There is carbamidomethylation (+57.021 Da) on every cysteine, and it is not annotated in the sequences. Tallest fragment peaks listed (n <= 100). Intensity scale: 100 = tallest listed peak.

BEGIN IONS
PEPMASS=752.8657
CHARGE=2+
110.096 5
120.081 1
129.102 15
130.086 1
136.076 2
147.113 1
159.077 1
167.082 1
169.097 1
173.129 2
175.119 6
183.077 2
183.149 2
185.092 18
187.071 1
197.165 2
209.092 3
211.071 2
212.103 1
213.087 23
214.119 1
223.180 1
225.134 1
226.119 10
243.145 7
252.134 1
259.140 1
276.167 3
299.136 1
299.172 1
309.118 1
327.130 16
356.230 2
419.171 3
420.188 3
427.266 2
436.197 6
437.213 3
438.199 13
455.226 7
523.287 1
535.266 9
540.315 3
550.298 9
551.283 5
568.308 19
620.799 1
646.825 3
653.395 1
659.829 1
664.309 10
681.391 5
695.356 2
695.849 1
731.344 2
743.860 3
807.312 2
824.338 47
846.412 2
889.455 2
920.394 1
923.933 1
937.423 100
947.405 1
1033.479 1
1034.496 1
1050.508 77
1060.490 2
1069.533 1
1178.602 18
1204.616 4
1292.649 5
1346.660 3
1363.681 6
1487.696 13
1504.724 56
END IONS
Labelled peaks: 175.12 [y(1)], 185.09 [a(2)], 213.09 [b(2)], 243.15 [internal NK], 259.14 [y(2)-NH3], 276.17 [y(2)], 299.14 [a(3)], 309.12 [b(3)-H2O], 327.13 [b(3)], 356.23 [internal NKL], 419.17 [y(3)-NH3], 427.27 [internal ANKL], 436.20 [y(3)], 437.21 [b(4)-H2O], 438.20 [b(4)-NH3], 455.23 [b(4)], 535.27 [y(4)], 540.32 [a(5)], 550.30 [b(5)-H2O], 551.28 [b(5)-NH3], 568.31 [b(5)], 646.83 [y(10)++], 653.40 [a(6)], 664.31 [y(5)], 681.39 [b(6)], 743.86 [p-H2O++], 807.31 [y(6)-NH3], 824.34 [y(6)], 920.39 [y(7)-NH3], 937.42 [y(7)], 1033.48 [y(8)-NH3], 1050.51 [y(8)], 1069.53 [b(9)], 1178.60 [y(9)], 1292.65 [y(10)], 1346.66 [y(11)-NH3], 1363.68 [y(11)], 1504.72 [p]
Leading candidate: [+26.0157]-DANKLLCEVCTR - 0.85
Backbone bonds with an ion: 11 of 11 | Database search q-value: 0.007 | Protein: Ubiquitin carboxyl-terminal hydrolase 16 (USP16, Q9Y5T5) | Protein positions: 648-659 | Organism: Homo sapiens | Observed mass: 1503.717 Da

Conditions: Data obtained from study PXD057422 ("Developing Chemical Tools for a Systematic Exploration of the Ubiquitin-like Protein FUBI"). The sample comes from Homo sapiens. Sample conditions: strain: HEK293T; material: cell lysate pulldown; extract: neutravidin affinity pulldown. Enzyme used for proteolysis: trypsin. Data acquired on Orbitrap Exploris 480. Fragments with a clear isotope pattern were recalculated as singly charged ions.